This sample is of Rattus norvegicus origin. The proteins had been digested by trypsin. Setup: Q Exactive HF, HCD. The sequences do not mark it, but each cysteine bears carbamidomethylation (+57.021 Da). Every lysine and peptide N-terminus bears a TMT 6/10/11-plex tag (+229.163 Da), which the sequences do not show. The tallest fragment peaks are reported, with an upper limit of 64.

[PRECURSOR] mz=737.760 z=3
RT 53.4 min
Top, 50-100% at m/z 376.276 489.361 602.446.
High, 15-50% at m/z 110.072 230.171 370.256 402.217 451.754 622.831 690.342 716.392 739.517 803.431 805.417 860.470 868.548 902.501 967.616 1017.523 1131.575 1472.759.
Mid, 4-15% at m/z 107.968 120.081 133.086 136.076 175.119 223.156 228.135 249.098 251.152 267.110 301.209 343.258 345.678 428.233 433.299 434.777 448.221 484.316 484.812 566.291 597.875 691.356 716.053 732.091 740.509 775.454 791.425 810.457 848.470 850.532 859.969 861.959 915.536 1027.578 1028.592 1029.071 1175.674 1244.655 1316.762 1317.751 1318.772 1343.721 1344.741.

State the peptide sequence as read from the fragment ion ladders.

Precursor m/z = 737.760, charge = 3+, neutral mass = 2210.258 Da.

With water plus a proton (19.018) as the starting point, the y ladder from the C-terminus reads:
y1 376.276: +357.258 = K(+229.16)
y2 489.361: +113.085 = L/I
y3 602.446: +113.085 = L/I
y5 868.548: +266.102 = maybe E + H; order not shown
y6 967.616: +99.068 = V
Interval from the last y ion to the full peptide (MH+): 1243.65 = a stretch that the mass alone does not identify

Take a proton (1.007) as the start and read the b series from the N-terminus:
b1 301.209: +300.202 = A with the terminal +229.16
b 690.342: +389.133 = a stretch that the mass alone does not identify
b 803.431: +113.089 = L/I
b 902.501: +99.070 = V
b 1017.523: +115.022 = D
b 1131.575: +114.052 = N
b 1244.655: +113.080 = L/I
b 1343.721: +99.066 = V
b 1472.759: +129.038 = E

The complement of y 602.446 lies 137.07 from b 1472.759: H

Sequence with mass gaps: A<389.133>LVDNLVEHLLK. L = Leu or Ile.

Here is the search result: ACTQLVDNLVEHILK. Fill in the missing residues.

C[+57.0215]TQ weighs 389.137, for the gap of 389.133.
The whole peptide comes to 2210.250 Da, against 2210.258 measured.

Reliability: confident, 99%
Peaks accounted for:
376.276,y1
489.361,y2
602.446,y3
370.256,y4^2
868.548,y5
434.777,y5^2
967.616,y6
484.316,y6^2
597.875,y8^2
301.209,b1
690.342,b4
803.431,b5
902.501,b6
1017.523,b7
1131.575,b8
1244.655,b9
1343.721,b10
1472.759,b11
805.417,b12^2
861.959,b13^2
850.532,y5-H2O
732.091,parent-NH3^3
223.156,internal HI-CO
228.135,internal NL
249.098,internal EH-H2O
251.152,internal HI
267.110,internal EH
110.072,imm. H
230.171,intact tag